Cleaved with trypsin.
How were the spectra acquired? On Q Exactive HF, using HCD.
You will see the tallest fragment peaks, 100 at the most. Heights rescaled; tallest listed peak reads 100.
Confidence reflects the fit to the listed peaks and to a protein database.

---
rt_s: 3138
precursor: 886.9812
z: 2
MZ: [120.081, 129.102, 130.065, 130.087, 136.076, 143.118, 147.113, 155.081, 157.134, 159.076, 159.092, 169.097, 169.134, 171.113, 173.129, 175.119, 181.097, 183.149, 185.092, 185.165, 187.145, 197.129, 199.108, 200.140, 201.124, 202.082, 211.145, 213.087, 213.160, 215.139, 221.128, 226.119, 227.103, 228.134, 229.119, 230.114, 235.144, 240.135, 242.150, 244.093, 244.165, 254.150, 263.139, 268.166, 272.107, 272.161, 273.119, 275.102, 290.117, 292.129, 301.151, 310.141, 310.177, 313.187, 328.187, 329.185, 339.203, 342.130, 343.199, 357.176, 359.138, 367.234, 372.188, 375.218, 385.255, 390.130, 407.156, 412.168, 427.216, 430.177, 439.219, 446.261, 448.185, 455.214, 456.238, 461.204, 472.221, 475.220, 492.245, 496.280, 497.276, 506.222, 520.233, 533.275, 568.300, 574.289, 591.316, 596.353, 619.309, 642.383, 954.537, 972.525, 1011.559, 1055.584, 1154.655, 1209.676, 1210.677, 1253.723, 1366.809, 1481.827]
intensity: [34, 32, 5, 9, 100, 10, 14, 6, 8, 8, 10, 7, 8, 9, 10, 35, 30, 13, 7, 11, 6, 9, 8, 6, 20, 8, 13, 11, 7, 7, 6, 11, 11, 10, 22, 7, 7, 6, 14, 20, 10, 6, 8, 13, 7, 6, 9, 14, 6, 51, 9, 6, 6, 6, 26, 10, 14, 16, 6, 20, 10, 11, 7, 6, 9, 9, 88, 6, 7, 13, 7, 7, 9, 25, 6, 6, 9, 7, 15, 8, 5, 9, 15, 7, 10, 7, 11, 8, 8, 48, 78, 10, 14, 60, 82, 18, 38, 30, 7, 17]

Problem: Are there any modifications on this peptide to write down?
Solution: No, none.

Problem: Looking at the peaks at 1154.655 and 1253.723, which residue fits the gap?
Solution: They sit 99.068 apart, and that matches valine (V) (residue mass 99.068).

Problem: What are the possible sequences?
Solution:
* YQDLVVTPIQQALER 99%

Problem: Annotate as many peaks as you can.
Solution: immonium Y 136.08; b3+ 407.16; y10+ 1154.66; y8+ 954.54; y9+ 1055.58; b2+ 292.13; y1+ 175.12; y11+ 1253.72; int(DLV) 328.19; int(QDL) 357.18; y13+ 1481.83; b9-H2O+ 1011.56; b2-NH3+ 275.10; int(PIQ) 339.20; a5+ 591.32; b3-NH3+ 390.13; b5+ 619.31; y12+ 1366.81; int(QAL) 313.19

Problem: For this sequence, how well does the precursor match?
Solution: The error is +0.6 ppm relative to the theoretical m/z of 886.9807.